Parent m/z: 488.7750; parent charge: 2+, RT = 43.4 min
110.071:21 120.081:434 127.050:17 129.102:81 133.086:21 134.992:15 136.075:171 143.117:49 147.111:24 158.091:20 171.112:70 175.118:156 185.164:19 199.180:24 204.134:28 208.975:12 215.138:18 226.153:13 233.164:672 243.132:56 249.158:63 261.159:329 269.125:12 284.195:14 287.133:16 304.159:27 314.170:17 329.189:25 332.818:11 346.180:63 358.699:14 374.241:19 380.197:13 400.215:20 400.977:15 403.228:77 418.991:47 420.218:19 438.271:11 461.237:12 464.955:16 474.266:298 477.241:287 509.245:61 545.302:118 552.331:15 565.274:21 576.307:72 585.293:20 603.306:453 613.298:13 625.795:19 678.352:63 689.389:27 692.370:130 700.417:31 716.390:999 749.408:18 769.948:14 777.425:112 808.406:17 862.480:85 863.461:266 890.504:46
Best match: LFLEAVER [0.99]
Elemental formula: C45H73N11O13
Monoisotopic mass: 975.5389 Da
Error: -3.6 ppm
Explained intensity: 68%
Source protein: Transport and Golgi organization protein 2 homolog (TANGO2, Q6ICL3)
Location: 173-180
Identified fragments: 175.118 is y1 +R; 304.159 is y2 +E; 403.228 is y3 +V; 474.266 is y4 +A; 603.306 is y5 +E; 716.390 is y6 +L; 358.699 is y6^2+; 863.461 is y7 +F; 261.159 is b2 +LF; 374.241 is b3 +L; 158.091 is y1-NH3; 287.133 is y2-NH3; 585.293 is y5-H2O; 233.164 is a2; 143.117 is int AV-CO; 171.112 is int AV; 215.138 is int LE-CO; 243.132 is int LE; 314.170 is int LEA; 461.237 is int FLEA; 120.081 is Imm-F

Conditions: The material is from Homo sapiens. Fragmented by HCD.